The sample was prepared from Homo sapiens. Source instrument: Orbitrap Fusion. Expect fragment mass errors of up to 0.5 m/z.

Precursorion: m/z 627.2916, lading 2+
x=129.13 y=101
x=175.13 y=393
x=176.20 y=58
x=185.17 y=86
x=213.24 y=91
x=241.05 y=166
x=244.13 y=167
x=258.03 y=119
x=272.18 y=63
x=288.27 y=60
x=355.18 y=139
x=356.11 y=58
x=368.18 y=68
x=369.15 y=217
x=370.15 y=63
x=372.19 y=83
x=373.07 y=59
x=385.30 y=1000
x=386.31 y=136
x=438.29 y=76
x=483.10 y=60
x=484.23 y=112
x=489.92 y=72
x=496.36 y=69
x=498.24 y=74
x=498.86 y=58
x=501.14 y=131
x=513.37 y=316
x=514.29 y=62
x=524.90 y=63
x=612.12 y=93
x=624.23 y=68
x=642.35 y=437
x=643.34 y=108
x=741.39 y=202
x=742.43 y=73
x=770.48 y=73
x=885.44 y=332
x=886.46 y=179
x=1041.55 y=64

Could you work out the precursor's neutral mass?
The neutral mass is 1252.569 Da, from (m/z − 1.00728) × 2.

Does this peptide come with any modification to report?
Yes, it is modified: phosphorylation on T8.

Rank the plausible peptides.
IRDQDRNT(ph)R [very high, 99%]

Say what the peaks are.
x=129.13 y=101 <unassigned>
x=175.13 y=393 <y1>
x=176.20 y=58 <unassigned>
x=185.17 y=86 <unassigned>
x=213.24 y=91 <unassigned>
x=241.05 y=166 <unassigned>
x=244.13 y=167 <unassigned>
x=258.03 y=119 <y2-98>
x=272.18 y=63 <unassigned>
x=288.27 y=60 <unassigned>
x=355.18 y=139 <unassigned>
x=356.11 y=58 <unassigned>
x=368.18 y=68 <b3-17>
x=369.15 y=217 <unassigned>
x=370.15 y=63 <unassigned>
x=372.19 y=83 <y3-98>
x=373.07 y=59 <unassigned>
x=385.30 y=1000 <b3>
x=386.31 y=136 <b3 iso1>
x=438.29 y=76 <unassigned>
x=483.10 y=60 <unassigned>
x=484.23 y=112 <unassigned>
x=489.92 y=72 <unassigned>
x=496.36 y=69 <b4-17>
x=498.24 y=74 <unassigned>
x=498.86 y=58 <unassigned>
x=501.14 y=131 <unassigned>
x=513.37 y=316 <b4>
x=514.29 y=62 <b4 iso1>
x=524.90 y=63 <unassigned>
x=612.12 y=93 <unassigned>
x=624.23 y=68 <unassigned>
x=642.35 y=437 <unassigned>
x=643.34 y=108 <unassigned>
x=741.39 y=202 <y5>
x=742.43 y=73 <y5 iso1>
x=770.48 y=73 <unassigned>
x=885.44 y=332 <unassigned>
x=886.46 y=179 <unassigned>
x=1041.55 y=64 <unassigned>

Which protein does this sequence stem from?
SWI/SNF-related matrix-associated actin-dependent regulator of chromatin subfamily B member 1 (SMARCB1, Q12824), residues 365 to 373.

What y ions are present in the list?
y1 and y5.

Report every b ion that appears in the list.
b3 and b4.